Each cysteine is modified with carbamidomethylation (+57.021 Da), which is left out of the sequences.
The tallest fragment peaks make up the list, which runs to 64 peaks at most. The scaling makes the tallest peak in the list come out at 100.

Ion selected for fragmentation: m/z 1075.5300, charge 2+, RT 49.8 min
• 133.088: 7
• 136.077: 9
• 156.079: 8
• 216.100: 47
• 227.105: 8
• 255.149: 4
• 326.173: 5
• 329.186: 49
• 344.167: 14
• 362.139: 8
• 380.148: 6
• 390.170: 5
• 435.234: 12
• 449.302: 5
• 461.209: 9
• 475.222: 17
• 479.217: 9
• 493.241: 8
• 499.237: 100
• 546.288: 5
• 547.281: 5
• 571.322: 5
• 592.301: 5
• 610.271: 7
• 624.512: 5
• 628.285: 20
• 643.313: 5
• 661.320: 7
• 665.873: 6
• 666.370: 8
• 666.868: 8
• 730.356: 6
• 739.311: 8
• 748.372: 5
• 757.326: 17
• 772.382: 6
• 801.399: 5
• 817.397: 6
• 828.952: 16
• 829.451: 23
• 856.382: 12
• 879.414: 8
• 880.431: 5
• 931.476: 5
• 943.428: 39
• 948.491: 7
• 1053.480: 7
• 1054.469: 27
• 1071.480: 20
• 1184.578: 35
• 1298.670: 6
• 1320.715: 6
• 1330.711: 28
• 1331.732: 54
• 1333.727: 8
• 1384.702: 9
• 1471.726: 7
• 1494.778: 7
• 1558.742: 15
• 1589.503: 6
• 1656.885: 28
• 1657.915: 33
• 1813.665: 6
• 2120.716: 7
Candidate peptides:
1) VDYTLSSSLLQSVEEPM[Oxidation]VH (99%)
PTMs: oxidation on M17 | Formula: C93H148N22O34S | Theoretical neutral mass: 2149.0249 Da | Intensity explained: 58% | Cleavages seen: 13 of 18 | Species: Homo sapiens | Observed mass: 2149.045 Da
Peak assignments:
- imm. Y, 136.077
- y1, 156.079
- internal QS, 216.100
- internal EP, 227.105
- y2, 255.149
- internal LQS, 329.186
- internal PM[Oxidation]V, 344.167
- internal DYT-H2O, 362.139
- internal DYT, 380.148
- b4-H2O, 461.209
- b4, 479.217
- y4, 499.237
- b5, 592.301
- y5-H2O, 610.271
- y5, 628.285
- b6-H2O, 661.320
- y6-H2O, 739.311
- b7-H2O, 748.372
- y6, 757.326
- y7, 856.382
- y8, 943.428
- b9-H2O, 948.491
- y9-H2O, 1053.480
- y9-NH3, 1054.469
- y9, 1071.480
- y10, 1184.578
- y12, 1384.702
- y13, 1471.726
- y14, 1558.742

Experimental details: The sample was sourced from Homo sapiens. Ions fragmented via HCD.